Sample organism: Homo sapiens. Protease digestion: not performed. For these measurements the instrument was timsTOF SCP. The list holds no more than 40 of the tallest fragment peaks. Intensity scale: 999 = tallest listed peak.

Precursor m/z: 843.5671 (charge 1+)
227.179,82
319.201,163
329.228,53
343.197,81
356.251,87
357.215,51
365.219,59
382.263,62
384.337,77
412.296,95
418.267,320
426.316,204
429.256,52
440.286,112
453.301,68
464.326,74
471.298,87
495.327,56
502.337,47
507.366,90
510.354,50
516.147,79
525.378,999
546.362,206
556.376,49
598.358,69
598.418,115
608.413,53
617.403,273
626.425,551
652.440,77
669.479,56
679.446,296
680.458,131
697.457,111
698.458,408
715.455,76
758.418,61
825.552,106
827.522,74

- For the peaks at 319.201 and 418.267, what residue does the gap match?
  The observed gap, 99.066, agrees with the residue mass of valine (V), 99.068.

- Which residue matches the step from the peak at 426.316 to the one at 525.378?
  The two peaks differ by 99.062; this matches valine (V), residue mass 99.068.

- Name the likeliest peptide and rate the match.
  IIAKVTAK, probability 99%

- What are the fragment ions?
  227.179 -> b2, 319.201 -> y3, 412.296 -> int IAKV, 418.267 -> y4, 426.316 -> b4, 507.366 -> b5-H2O, 525.378 -> b5, 546.362 -> y5, 608.413 -> b6-H2O, 617.403 -> y6, 626.425 -> b6, 679.446 -> b7-H2O, 680.458 -> b7-H2O 13C, 697.457 -> b7, 825.552 -> precursor-H2O

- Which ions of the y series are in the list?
  y3, y4, y5 and y6.

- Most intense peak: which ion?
  The peak at m/z 525.378 is the ion b5, which here means the first 5 residues (IIAKV), charge 1+.

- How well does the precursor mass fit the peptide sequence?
  Calc. m/z 843.5662, error +1.0 ppm.

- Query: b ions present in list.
  b2, b4, b5, b6 and b7.